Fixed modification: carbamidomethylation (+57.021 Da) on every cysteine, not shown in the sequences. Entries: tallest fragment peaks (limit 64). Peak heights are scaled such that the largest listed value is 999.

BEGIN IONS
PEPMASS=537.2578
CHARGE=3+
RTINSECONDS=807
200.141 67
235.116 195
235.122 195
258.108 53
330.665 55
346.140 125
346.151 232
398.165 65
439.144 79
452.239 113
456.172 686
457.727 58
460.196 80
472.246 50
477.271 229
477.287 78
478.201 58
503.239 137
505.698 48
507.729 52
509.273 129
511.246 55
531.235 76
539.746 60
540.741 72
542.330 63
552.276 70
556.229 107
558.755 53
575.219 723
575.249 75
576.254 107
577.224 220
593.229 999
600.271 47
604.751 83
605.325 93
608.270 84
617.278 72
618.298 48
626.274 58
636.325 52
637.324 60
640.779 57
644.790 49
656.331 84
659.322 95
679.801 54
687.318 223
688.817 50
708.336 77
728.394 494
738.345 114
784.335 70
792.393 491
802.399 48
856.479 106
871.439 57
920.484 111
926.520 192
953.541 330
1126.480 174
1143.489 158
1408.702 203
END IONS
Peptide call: HPENDPKGEGM[+15.9949]AIAK
Confidence: very high, 99%
Formula: C67H108N20O24S
Precursor mass error: -3.1 ppm
Cleavages seen: 7 of 14
From protein: Ketol-acid reductoisomerase (NADP(+)) (ilvC, P58256)
Peptide ends: one end was not made by the enzyme
Order not fixed by the main ion series: H1-P2, E3-N4, G8-G10, A12-K15
Ion assignments: 235.116 [b2], 346.151 [b3-H2O], 452.239 [y9-NH3²⁺], 456.172 [internal-PEND], 460.196 [b4-H2O], 477.271 [y10-CH4SO²⁺], 478.201 [b4], 509.273 [y10²⁺], 531.235 [b10²⁺], 542.330 [y6-CH4SO], 575.219 [b5-H2O], 593.229 [b5], 604.751 [b11²⁺], 728.394 [y8-CH4SO], 792.393 [y8], 920.484 [y9], 953.541 [y10-CH4SO], 1408.702 [y14-CH4SO]

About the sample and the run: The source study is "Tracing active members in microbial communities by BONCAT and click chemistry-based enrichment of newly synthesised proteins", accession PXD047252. The study's record names Saccharomyces cerevisiae and Escherichia coli str. K-12 substr. W3110. Experimental condition: extract: newly synthesised protein eluate (amino acid-blocked streptavidin beads). Protein digestion was performed with trypsin. Recorded on Bruker Daltonics timsTOF series.